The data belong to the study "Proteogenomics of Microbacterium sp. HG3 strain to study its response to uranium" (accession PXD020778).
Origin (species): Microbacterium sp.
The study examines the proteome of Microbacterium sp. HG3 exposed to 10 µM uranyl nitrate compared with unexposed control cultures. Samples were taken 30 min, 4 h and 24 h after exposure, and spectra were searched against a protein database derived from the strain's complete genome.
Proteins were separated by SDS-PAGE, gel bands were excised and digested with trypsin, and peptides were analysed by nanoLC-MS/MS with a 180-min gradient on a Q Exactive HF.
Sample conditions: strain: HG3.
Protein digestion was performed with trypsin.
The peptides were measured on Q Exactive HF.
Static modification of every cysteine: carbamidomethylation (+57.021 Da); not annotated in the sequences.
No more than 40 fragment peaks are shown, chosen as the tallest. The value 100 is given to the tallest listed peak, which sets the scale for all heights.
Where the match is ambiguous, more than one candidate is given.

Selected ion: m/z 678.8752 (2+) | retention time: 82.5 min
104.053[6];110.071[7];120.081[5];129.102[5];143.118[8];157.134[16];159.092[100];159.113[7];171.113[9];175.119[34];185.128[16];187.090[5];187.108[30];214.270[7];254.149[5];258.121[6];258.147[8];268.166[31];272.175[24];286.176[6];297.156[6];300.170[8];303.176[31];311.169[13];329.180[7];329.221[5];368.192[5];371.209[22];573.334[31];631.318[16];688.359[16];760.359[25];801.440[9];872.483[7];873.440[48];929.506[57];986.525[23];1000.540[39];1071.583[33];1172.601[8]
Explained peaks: 143.118 (internal VA-CO); 159.113 (a2); 171.113 (internal VA); 175.119 (y1); 187.108 (b2); 258.147 (internal SVA); 268.166 (b3-H2O); 286.176 (b3); 329.180 (internal SVAA); 573.334 (y5); 688.359 (y6); 801.440 (y7); 872.483 (y8); 929.506 (y9); 1000.540 (y10); 1071.583 (y11)
Matches: {"VSVAAGALDGLLDR": "very strong, 99%"}
Modifications: none
Elemental formula: C58H101N17O20
Theoretical neutral mass: 1355.7409 Da
Mass error: -3.7 ppm
Intensity explained: 45%
Bonds covered: 9 of 13
Residues the ladder does not order: V1-S2, G10-D13
Likely co-fragmented peptide: IAWILENVDGAR (2+), giving 185.128 (b2); 303.176 (y3); 371.209 (b3); 631.318 (y6); 760.359 (y7); 873.440 (y8); 986.525 (y9); 1172.601 (y10)